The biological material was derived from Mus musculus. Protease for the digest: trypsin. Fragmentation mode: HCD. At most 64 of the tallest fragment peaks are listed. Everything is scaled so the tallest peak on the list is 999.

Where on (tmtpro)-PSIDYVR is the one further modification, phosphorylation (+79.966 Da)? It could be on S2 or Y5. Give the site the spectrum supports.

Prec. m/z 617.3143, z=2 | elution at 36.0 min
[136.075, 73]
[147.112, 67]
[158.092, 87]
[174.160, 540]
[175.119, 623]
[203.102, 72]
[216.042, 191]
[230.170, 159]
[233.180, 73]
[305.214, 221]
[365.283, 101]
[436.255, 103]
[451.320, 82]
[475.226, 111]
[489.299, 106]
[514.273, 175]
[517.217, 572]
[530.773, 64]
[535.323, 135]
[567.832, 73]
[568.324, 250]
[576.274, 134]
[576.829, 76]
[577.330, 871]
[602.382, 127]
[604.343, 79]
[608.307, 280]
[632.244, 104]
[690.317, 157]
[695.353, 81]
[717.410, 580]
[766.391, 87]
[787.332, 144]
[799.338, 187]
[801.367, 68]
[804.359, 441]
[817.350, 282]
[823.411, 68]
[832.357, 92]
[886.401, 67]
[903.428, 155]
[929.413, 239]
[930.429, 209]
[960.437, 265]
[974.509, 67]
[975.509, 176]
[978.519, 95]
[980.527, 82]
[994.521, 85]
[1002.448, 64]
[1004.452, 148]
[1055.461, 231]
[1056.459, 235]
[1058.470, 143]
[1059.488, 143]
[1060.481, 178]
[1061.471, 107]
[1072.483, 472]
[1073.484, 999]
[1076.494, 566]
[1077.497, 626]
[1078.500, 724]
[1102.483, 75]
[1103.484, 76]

The site turns out to be Y5: (tmtpro)-PSIDY(ph)VR. A fit to y3 at 517.217, b3 at 602.382 and b4 at 717.410 is obtained with Y5 and not with S2.

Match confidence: almost certain
Matched peaks:
immonium Y	136.08
y1-NH3	158.09
y1	175.12
immonium Y(ph)	216.04
whole tag	305.21
b2	489.30
y3	517.22
prec-H3PO4++	568.32
b3	602.38
prec-H2O++	608.31
y4	632.24
b4	717.41
y6	832.36
b5	960.44